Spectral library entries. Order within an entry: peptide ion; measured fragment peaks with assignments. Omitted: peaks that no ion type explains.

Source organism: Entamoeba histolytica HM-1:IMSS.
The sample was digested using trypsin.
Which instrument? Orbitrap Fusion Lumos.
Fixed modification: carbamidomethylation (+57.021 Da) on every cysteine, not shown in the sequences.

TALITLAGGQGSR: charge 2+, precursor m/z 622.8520
  846.442:100 y9
  632.310:62 y7
  561.274:48 y6
  173.092:48 b2
  286.176:47 b3
  959.525:36 y10
  745.394:34 y8
  145.097:15 a2
  215.139:11 internal IT
  482.298:11 b5-H2O
  157.134:10 internal AL-CO
  175.119:10 y1
  199.181:10 internal LI-CO
  187.144:9 internal IT-CO
  1072.610:8 y11
  504.253:7 y5
  197.129:7 internal IT-H2O
  310.212:6 internal LIT-H2O
  399.261:6 b4
  185.128:5 internal AL
  371.266:5 a4
  500.311:5 b5
  227.175:4 internal LI
  268.166:4 b3-H2O
  328.223:4 internal LIT
Estimated probability: 0.99

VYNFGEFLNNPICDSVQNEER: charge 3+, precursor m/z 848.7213
  1136.462:100 y9
  675.304:36 y5
  976.432:31 y8
  861.404:28 y7
  235.144:28 a2
  1346.601:27 y11
  183.149:27 internal PI-CO
  263.139:19 b2
  175.119:16 y1
  547.248:16 y4
  377.182:15 b3
  1119.439:13 y9-NH3
  673.803:12 y11 2+
  304.162:12 y2
  658.277:11 y5-NH3
  1198.553:10 b10
  334.141:10 internal FGE
  211.144:10 internal PI
  774.374:9 y6
  1181.518:9 b10-NH3
  1249.544:9 y10
  228.135:8 internal LN
  710.316:8 b6
  234.124:7 internal NF-CO
  229.093:7 internal NN
  261.160:6 internal FL
  278.115:6 internal YN
  1118.460:6 y9-H2O
  840.361:6 b7-NH3
  1084.515:6 b9
  433.206:5 y3
  212.103:5 internal NP
  657.297:5 y5-H2O
  262.119:5 internal NF
Estimated probability: 0.99

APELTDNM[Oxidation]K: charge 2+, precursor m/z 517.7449
  482.226:100 y8 2+
  141.102:97 a2
  450.228:82 y8-CH4SO 2+
  129.102:78 y1-H2O
  227.103:77 internal PE
  737.349:76 y6
  624.265:76 y5
  169.097:74 b2
  866.392:72 y7
  802.393:56 y7-CH4SO
  673.351:49 y6-CH4SO
  560.268:46 y5-CH4SO
  199.108:44 internal PE-CO
  298.140:44 b3
  147.113:44 y1
  848.382:28 y7-H2O
  408.191:25 y3
  523.219:19 y4
  459.219:17 y4-CH4SO
  340.186:17 internal PEL
  294.148:16 y2
  197.128:15 internal LT-H2O
  130.086:15 y1-NH3
  473.719:15 y8-H2O 2+ 13C
  473.222:14 y8-H2O 2+
  411.223:12 b4
  215.139:12 internal LT
  344.192:10 y3-CH4SO
  899.443:10 y8-CH4SO
  963.442:9 y8
  243.134:9 internal EL
  270.145:9 a3
  280.129:7 b3-H2O
Estimated probability: 0.99

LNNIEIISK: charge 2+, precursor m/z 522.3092
  228.134:100 b2
  816.481:83 y7
  234.145:82 y2
  589.355:76 y5
  129.102:61 y1-H2O
  930.525:52 y8
  147.113:51 y1
  183.113:49 internal IS-H2O
  347.229:46 y3
  460.313:39 y4
  211.108:38 b2-NH3
  130.086:38 y1-NH3
  702.438:37 y6
  357.177:34 internal NIE
  200.139:33 a2
  342.177:31 b3
  173.128:29 internal IS-CO
  470.262:26 internal NIEI
  243.134:20 internal IE
  913.497:19 y8-NH3
  325.150:18 b3-NH3
  201.123:18 internal IS
  356.218:16 internal IEI
  229.093:16 internal NN
  571.344:16 y5-H2O
  567.277:15 b5-NH3
  471.220:15 internal NNIE
  584.303:14 b5
  216.134:14 y2-H2O
  799.458:11 y7-NH3
  215.139:10 internal IE-CO
  680.359:8 b6-NH3
Estimated probability: 0.99

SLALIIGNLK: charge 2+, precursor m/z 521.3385
  173.128:100 a2
  201.123:59 b2
  272.160:47 b3
  841.549:44 y8
  657.429:42 y6
  544.345:41 y5
  431.262:26 y4
  770.512:24 y7
  185.128:11 internal LA
  385.245:11 b4
  157.133:11 internal LA-CO
  285.156:10 internal IGN
  398.240:9 internal IIGN
  298.212:9 internal LAL
  147.113:8 y1
  129.102:8 y1-H2O
  227.175:6 internal LI
  199.181:6 internal LI-CO
  260.197:6 y2
  374.240:6 y3
  357.250:5 a4
  414.235:4 y4-NH3
  130.086:3 y1-NH3
  367.235:3 b4-H2O
  172.072:2 internal GN
  498.329:2 b5
  527.318:2 y5-NH3
  228.134:2 internal NL
  254.150:2 b3-H2O
  357.214:2 y3-NH3
Estimated probability: 0.99

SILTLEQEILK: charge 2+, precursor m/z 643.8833
  173.128:100 a2
  201.123:51 b2
  973.555:44 y8
  872.508:32 y7
  1086.640:29 y9
  759.424:25 y6
  187.144:16 internal LT-CO
  215.139:14 internal LT
  147.113:12 y1
  630.380:11 y5
  260.196:8 y2
  314.207:8 b3
  397.245:7 b4-H2O
  500.235:7 internal LEQE
  502.324:6 y4
  258.109:6 internal EQ
  1068.624:5 y9-H2O
  373.282:5 y3
  371.193:5 internal LEQ
  197.129:5 internal LT-H2O
  415.257:4 b4
  534.818:3 y9-H2O 2+
  310.212:3 internal ILT-H2O
  387.151:3 internal EQE
  472.241:3 internal TLEQ
  369.141:3 internal EQE-H2O
  741.413:3 y6-H2O
  243.134:3 internal LE
  240.098:2 internal EQ-H2O
  436.759:2 y7 2+
  955.544:2 y8-H2O
  344.183:2 internal TLE
  356.219:2 internal EIL
  296.197:2 b3-H2O
  328.223:2 internal ILT
  484.276:2 internal QEIL
Estimated probability: 0.99